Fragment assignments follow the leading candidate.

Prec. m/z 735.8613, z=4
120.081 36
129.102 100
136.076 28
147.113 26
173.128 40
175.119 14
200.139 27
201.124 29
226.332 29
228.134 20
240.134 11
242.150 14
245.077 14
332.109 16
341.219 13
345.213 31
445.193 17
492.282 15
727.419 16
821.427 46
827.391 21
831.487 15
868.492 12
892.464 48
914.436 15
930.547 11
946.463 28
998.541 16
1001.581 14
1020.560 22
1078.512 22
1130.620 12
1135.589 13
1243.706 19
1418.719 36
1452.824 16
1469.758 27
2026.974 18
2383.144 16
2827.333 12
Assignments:
175.119,y(1) +R
821.427,y(8)
892.464,y(9) +A
1020.560,y(10) +K
1135.589,y(11) +D
1418.719,y(13) +PW
2026.974,y(19)
1078.512,y(20)++ +E
2383.144,y(22) +VQ
2827.333,y(26)
201.124,b(2) +LS
445.193,b(4) +DE
173.128,a(2)
200.139,internal KA
228.134,internal VQ
242.150,internal LQ
245.077,internal DE
332.109,internal SDE
341.219,internal LVQ
136.076,imm Y
Putative peptide: LSDELVQEHVEGGEPWDKAGGYGLQAR - strong, 90%
Mods: none
Precursor error: +3.8 ppm
Share of listed intensity explained: 50%
Bond coverage: 12 of 26
Protein match: Acetylserotonin O-methyltransferase-like (Asmtl, A0A8I6AKB0)
Position in protein: 192-218
Protein's organism: Rattus norvegicus
Precursor neutral mass: 2939.416 Da
Order not fixed by the main ion series: D3-E4, V6-Q7, H9-E14, P15-W16, G20-A26
Probable second peptide in the scan: KQIQFADDMQEFTKFPTK [z=3] - y(1) 147.113, y(3) 345.213, y(4) 492.282, y(7) 868.492, b(8) 946.463

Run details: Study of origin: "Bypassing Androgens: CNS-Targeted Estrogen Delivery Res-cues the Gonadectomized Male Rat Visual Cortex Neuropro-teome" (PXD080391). Derived from Rattus norvegicus. The sample: strain: Brown Norway; material: visual cortex; treatment: orchiectomy. Digestion was done with trypsin. The mass spectrometer used for acquisition was Orbitrap Exploris 480.